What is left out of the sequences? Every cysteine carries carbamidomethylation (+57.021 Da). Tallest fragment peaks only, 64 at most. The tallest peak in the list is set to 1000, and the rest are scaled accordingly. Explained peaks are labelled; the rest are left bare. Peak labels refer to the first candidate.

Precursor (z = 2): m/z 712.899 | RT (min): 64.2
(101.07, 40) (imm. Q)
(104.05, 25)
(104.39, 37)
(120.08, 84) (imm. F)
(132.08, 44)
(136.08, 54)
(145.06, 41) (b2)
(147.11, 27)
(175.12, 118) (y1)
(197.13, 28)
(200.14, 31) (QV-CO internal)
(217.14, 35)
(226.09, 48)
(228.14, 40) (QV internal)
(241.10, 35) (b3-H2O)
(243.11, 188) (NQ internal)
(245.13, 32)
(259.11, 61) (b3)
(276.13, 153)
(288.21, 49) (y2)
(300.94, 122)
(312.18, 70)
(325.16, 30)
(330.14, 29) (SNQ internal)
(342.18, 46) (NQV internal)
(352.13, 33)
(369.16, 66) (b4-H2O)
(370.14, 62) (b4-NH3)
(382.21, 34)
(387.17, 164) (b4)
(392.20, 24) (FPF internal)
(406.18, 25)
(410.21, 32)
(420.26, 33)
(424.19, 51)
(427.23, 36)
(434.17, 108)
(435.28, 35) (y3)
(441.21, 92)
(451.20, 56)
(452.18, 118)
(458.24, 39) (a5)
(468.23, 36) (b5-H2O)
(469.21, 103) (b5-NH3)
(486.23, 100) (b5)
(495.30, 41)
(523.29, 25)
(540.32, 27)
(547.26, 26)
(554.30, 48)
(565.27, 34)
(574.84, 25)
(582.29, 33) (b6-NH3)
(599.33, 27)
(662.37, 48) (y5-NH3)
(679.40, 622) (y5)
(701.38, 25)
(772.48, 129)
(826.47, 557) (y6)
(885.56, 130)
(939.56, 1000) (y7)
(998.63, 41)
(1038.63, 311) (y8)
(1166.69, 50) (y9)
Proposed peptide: GSNQVLFPFFIR, 99%
Modifications: none | Elemental formula: C69H101N17O16 | Taxon: Carnobacterium divergens | Measured neutral mass: 1423.783 Da | Residues the ladder does not order: G1-S2, P8-F9

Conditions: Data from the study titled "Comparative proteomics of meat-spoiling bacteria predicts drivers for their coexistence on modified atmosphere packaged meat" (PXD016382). Sample conditions: material: bacterial cells; medium: meat simulation medium; time: exponential growth phase. The proteins underwent trypsin digestion. Spectra from Q Exactive HF-X, fragmentation method HCD.